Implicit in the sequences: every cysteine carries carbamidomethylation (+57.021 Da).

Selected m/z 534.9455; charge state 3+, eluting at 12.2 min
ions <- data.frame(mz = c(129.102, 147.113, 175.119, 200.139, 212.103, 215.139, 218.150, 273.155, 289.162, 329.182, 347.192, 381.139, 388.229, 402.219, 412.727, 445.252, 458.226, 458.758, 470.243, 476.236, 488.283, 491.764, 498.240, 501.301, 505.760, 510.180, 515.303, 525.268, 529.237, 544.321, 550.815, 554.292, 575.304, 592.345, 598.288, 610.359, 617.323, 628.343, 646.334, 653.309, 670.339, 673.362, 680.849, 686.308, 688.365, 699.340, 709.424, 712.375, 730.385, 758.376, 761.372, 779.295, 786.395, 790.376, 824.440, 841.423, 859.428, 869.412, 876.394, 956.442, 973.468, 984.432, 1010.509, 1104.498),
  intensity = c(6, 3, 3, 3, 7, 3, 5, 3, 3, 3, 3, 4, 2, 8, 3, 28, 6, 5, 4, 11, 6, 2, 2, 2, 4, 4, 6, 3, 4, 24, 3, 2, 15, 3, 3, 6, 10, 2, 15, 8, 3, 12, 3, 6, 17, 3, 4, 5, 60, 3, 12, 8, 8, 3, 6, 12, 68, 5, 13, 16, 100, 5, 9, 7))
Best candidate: EIKKEVDDAVEEAK (confidence 99%)
Mods: none | Chemical formula: C68H115N17O27 | Precursor mass error: -0.1 ppm
Ions assigned: 129.10 [y1-H2O], 147.11 [y1], 200.14 [y2-H2O], 215.14 [a2], 218.15 [y2], 329.18 [y3-H2O], 347.19 [y3], 412.73 [b7-H2O²⁺], 458.23 [y4-H2O], 470.24 [b8-H2O²⁺], 476.24 [y4], 505.76 [b9-H2O²⁺], 575.30 [y5], 610.36 [b5-H2O], 646.33 [y6], 680.85 [y12²⁺], 709.42 [b6-H2O], 761.37 [y7], 876.39 [y8], 1010.51 [b9-H2O], 1104.50 [y10]

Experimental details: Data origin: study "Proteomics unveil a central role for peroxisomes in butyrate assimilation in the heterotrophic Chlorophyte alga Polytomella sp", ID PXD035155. Organism: Polytomella sp. SAG 198.80. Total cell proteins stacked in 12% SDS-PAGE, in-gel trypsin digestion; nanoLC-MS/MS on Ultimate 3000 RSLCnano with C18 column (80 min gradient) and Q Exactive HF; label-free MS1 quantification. Sample conditions: strain: SAG 198.80; material: cells; medium: HAP medium with acetate (1 gC/L); time: exponential growth phase. The peptides come from proteins digested with trypsin. Data acquired on Q Exactive HF.